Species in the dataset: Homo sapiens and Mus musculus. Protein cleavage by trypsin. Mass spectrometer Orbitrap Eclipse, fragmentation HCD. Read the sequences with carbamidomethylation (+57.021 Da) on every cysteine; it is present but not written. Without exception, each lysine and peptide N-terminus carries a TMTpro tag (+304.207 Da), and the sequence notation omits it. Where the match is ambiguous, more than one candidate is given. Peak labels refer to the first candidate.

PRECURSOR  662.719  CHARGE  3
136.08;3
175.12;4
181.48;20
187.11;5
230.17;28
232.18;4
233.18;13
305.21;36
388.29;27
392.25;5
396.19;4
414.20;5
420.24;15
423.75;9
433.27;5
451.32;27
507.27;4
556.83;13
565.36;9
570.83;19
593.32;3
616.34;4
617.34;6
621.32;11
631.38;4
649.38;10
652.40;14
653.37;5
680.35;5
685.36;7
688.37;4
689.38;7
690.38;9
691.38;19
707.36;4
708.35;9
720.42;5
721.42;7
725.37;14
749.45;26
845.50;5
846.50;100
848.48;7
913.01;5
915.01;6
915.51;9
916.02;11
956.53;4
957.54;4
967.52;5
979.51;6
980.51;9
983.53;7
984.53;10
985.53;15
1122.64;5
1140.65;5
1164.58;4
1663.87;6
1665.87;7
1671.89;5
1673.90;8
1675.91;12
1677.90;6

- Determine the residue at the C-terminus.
  Lysine, written K.

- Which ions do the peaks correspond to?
  451.32 is y1; 565.36 is y2; 652.40 is y3; 749.45 is y4; 846.50 is y5; 423.75 is y5++; 420.24 is b1; 507.27 is b2; 621.32 is b3; 708.35 is b4; 1140.65 is b5; 570.83 is b5++; 1122.64 is b5-H2O; 392.25 is a1; 593.32 is a3; 680.35 is a4; 396.19 is internal PPSN; 721.42 is internal SNSK; 305.21 is whole tag

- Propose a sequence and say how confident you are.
  DSNSKPPSNK
Estimated probability: 0.99

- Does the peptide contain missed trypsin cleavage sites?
  No missed cleavages.

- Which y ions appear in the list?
  y1, y2, y3, y4 and y5.

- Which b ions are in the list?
  b1, b2, b3, b4 and b5.